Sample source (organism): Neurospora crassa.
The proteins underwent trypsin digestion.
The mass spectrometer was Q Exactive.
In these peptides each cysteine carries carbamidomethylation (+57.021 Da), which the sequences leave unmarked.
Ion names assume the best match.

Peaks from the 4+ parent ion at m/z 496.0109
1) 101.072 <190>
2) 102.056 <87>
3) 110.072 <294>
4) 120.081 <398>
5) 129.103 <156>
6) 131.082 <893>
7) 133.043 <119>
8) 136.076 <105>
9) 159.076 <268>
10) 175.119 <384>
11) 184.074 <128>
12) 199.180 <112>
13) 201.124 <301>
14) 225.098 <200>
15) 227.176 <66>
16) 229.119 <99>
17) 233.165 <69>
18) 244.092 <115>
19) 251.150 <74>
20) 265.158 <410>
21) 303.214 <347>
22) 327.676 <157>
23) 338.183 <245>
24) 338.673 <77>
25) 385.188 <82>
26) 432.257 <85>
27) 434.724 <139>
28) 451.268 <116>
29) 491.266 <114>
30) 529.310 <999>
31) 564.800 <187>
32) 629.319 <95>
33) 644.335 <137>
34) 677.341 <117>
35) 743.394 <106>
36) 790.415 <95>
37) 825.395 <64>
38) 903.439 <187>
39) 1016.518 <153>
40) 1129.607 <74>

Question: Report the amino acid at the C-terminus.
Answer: Arginine, i.e. R.

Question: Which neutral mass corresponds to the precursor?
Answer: First m/z − 1.00728, then × 4: 1980.014 Da.

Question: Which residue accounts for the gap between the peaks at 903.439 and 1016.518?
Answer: The difference is 113.079, which corresponds to leucine or isoleucine (L/I), residue mass 113.084.

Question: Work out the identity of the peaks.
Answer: 175.119 y1 | 303.214 y2 | 432.257 y3 | 529.310 y4 | 265.158 y4²⁺ | 644.335 y5 | 903.439 y7 | 1016.518 y8 | 1129.607 y9 | 159.076 b2 | 131.082 a2 | 199.180 int(LI-CO) | 201.124 int(IS) | 225.098 int(SH) | 227.176 int(LI) | 229.119 int(DL) | 244.092 int(QD) | 251.150 int(HL) | 338.183 int(ISH) | 451.268 int(LISH) | 101.072 Imm-Q | 102.056 Imm-E | 110.072 Imm-H | 133.043 Imm-C(cam)

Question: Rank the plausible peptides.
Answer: SAQDLISHLLCVDPEKR, secure

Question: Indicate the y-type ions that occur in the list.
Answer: y1, y2, y3, y4, y5, y7, y8 and y9.

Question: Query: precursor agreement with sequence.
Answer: The calculated m/z is 496.0097, so the error is +2.3 ppm.